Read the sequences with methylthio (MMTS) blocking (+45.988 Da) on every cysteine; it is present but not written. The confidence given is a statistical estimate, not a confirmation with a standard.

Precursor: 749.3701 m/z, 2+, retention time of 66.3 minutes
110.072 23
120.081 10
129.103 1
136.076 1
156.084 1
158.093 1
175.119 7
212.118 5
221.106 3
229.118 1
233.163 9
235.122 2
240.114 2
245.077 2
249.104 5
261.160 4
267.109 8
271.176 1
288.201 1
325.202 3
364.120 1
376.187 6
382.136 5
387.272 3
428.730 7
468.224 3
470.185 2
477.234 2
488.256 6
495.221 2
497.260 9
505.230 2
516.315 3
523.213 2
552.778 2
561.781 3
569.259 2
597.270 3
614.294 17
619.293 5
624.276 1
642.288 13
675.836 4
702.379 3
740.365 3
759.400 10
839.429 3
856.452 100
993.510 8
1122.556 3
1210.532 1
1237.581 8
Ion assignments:
y1 +R: 175.119
y2 +L: 288.201
y3 +V: 387.272
y4 +E: 516.315
y6 +GE: 702.379
y7 +G: 759.400
y8 +P: 856.452
y8++: 428.730
y9 +H: 993.510
y9++: 497.260
y10 +E: 1122.556
y10++: 561.781
y11 +D: 1237.581
y11++: 619.293
y12++ +L: 675.836
b2 +FL: 261.160
b3 +D: 376.187
b4 +E: 505.230
b5 +H: 642.288
b11: 1210.532
y1-NH3: 158.093
y2-NH3: 271.176
y8-NH3: 839.429
y9-H2O++: 488.256
y10-H2O++: 552.778
b5-H2O: 624.276
a2: 233.163
a4: 477.234
a5: 614.294
p-H2O++: 740.365
int LD: 229.118
int DE: 245.077
int EH: 267.109
int DEH: 382.136
int PGGEE: 470.185
int LDEH: 495.221
int PGGEEV: 569.259
Imm-H: 110.072
Imm-F: 120.081
Interpretation: FLDEHPGGEEVLR
Assignment confidence: high, 99%
Calculated mass: 1496.7260 Da; Matched intensity: 91%; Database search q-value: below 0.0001; Source protein: Cytochrome b5 (CYB5A, P00174); Location: 45-57; Organism: Gallus gallus

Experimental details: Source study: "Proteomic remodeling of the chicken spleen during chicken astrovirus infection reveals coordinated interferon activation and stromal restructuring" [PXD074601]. Material from Gallus gallus was analysed. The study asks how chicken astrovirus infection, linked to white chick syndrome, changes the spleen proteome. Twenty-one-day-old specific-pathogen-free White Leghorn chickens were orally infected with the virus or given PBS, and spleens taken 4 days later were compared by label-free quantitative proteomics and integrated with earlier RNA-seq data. The sample: strain: specific-pathogen-free White Leghorn; material: spleen; time: 4 days post-infection. The proteins had been digested by trypsin. Measurements were performed with Q Exactive as the instrument.